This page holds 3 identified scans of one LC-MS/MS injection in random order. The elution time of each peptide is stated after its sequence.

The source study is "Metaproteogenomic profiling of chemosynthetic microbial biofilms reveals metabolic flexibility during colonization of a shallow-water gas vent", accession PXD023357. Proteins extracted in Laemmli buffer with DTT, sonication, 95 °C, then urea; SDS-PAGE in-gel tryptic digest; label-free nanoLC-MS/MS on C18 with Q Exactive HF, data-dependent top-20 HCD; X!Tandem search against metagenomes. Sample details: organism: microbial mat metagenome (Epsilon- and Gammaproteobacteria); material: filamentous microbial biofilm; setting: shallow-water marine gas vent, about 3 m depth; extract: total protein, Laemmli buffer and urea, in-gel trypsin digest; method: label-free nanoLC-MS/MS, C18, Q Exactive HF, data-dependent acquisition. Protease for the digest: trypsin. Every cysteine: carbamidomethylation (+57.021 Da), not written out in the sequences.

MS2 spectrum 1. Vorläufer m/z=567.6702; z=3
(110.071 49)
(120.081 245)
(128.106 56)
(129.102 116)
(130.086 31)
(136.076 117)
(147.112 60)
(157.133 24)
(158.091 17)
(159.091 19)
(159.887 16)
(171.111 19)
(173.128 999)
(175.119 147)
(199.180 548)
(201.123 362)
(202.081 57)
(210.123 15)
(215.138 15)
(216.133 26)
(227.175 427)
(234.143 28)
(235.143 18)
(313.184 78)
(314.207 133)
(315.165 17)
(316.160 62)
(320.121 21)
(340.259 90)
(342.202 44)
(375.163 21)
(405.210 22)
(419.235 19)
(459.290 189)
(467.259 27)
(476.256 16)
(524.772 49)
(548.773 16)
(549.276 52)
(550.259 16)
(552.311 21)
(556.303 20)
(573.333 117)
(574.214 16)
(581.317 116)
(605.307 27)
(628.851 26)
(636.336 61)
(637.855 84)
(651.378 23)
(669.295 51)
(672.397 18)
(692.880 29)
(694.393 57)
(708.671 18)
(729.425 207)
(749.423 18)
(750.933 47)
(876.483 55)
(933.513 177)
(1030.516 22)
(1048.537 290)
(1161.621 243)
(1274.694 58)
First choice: TLLVILDGFGVNPSKK
P(correct): 85%
Also possible: TLVLILDGFGVNPSKK (prob. 15%)
Ion assignments (best match): 120.08 = Imm-F, 129.10 = y1-H2O, 130.09 = y1-NH3, 147.11 = y1, 215.14 = b2, 313.18 = PSK internal, 320.12 = DGF internal, 342.20 = ILD internal, 459.29 = y4, 467.26 = y9²⁺, 524.77 = y10²⁺, 556.30 = y5-NH3, 573.33 = y5, 581.32 = y11²⁺, 628.85 = y12-H2O²⁺, 637.86 = y12²⁺, 672.40 = y6, 729.43 = y7, 876.48 = y8, 933.51 = y9, 1048.54 = y10, 1161.62 = y11, 1274.69 = y12
RT: 141.3 min

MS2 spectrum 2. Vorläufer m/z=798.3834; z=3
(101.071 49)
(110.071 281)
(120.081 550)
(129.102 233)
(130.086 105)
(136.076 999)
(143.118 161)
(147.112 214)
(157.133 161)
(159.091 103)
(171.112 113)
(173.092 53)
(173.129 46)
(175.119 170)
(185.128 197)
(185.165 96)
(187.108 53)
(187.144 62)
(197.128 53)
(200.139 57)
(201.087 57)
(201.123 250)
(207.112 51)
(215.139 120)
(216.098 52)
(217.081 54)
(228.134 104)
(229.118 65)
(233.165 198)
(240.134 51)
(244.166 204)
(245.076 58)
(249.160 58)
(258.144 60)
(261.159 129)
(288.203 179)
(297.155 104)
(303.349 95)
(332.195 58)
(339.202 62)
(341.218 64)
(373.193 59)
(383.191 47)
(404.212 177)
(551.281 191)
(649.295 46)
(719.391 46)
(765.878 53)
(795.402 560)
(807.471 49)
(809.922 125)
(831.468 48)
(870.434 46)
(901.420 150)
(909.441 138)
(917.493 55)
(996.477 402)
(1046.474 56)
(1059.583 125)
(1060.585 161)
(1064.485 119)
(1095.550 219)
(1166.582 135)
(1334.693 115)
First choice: IAATAADTEGYYAVSNPFFGAEK
P(correct): 99%
Ion assignments: 120.08 = Imm-F, 129.10 = y1-H2O, 130.09 = y1-NH3, 136.08 = Imm-Y, 143.12 = AV-CO internal, 147.11 = y1, 157.13 = a2, 171.11 = AV internal, 173.09 = AT internal, 185.13 = b2, 187.11 = VS internal, 201.09 = AE internal, 217.08 = DT internal, 258.14 = y2-H2O, 339.20 = b4-H2O, 404.21 = y4, 551.28 = y5, 649.30 = PFFGAE internal, 795.40 = y7, 901.42 = b10, 909.44 = y8, 996.48 = y9, 1046.47 = b11-H2O, 1064.49 = b11, 1095.55 = y10, 1166.58 = y11
RT: 132.0 min

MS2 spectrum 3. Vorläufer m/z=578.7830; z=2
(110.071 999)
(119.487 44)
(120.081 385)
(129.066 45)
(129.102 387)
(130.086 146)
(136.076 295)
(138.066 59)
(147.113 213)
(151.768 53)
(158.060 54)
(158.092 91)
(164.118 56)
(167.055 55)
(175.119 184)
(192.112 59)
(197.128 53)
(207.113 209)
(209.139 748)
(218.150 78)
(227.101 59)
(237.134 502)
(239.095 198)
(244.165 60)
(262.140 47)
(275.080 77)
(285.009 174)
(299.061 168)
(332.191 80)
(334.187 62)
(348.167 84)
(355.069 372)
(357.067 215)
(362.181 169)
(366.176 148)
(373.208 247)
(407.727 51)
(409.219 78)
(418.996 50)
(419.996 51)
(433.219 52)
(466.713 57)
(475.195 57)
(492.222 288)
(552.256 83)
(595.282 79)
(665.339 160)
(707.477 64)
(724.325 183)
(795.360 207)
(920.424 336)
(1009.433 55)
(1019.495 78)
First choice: HIN(+0.98)WICNAK
P(correct): 98%
Ion assignments: 110.07 = Imm-H, 129.10 = y1-H2O, 130.09 = y1-NH3, 147.11 = y1, 218.15 = y2, 332.19 = y3, 348.17 = b3-H2O, 366.18 = b3, 475.20 = y4-NH3, 492.22 = y4, 552.26 = b4, 665.34 = b5, 1019.50 = y8
RT: 53.2 min